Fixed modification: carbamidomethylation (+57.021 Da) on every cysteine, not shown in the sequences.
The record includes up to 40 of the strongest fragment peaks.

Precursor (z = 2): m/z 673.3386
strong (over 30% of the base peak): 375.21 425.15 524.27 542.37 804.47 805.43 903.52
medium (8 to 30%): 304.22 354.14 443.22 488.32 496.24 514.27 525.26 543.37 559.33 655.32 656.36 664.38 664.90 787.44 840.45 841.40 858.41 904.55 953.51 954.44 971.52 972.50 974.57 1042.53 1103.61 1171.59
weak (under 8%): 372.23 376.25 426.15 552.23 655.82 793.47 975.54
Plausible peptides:
1. ELEAVMNAIAER: 0.99
Modifications: none
Precursor mass error: -6.0 ppm
Intensity explained: 90%
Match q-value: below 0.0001
Protein match: Uncharacterized protein (AB1Y20_005325, A0AB34J5M3)
Organism: Prymnesium parvum
Order not shown by the fragments: E1-L2, M6-N7
Fragment annotation:
| m/z | ion |
|---|---|
| 304.22 | y2+ |
| 375.21 | y3+ |
| 488.32 | y4+ |
| 559.33 | y5+ |
| 804.47 | y7+ |
| 903.52 | y8+ |
| 974.57 | y9+ |
| 1103.61 | y10+ |
| 552.23 | y10++ |
| 372.23 | b3+ |
| 443.22 | b4+ |
| 542.37 | b5+ |
| 787.44 | b7+ |
| 858.41 | b8+ |
| 971.52 | b9+ |
| 1042.53 | b10+ |
| 1171.59 | b11+ |
| 354.14 | b3-H2O+ |
| 425.15 | b4-H2O+ |
| 524.27 | b5-H2O+ |
| 655.32 | b6-H2O+ |
| 840.45 | b8-H2O+ |
| 953.51 | b9-H2O+ |
| 514.27 | a5+ |
| 664.38 | precursor-H2O++ |
| 376.25 | y3+ isotope |
| 426.15 | b4-H2O+ isotope |
| 525.26 | b5-H2O+ isotope |
| 543.37 | b5+ isotope |
| 805.43 | y7+ isotope |
| 904.55 | y8+ isotope |
| 954.44 | b9-H2O+ isotope |
| 972.50 | b9+ isotope |
| 975.54 | y9+ isotope |

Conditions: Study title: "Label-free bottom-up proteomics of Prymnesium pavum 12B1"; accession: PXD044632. The sample originates from Prymnesium parvum. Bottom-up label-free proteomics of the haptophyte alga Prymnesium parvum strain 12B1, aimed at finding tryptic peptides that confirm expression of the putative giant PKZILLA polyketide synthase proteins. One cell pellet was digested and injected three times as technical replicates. Conditions of this sample: strain: 12B1; material: lyophilized cell pellet; extract: tryptic peptides (urea/SDS lysate). The proteins had been digested by trypsin. Spectra were recorded on Orbitrap Fusion using CID fragmentation. Fragment masses are of low resolution, good to about 0.5 m/z.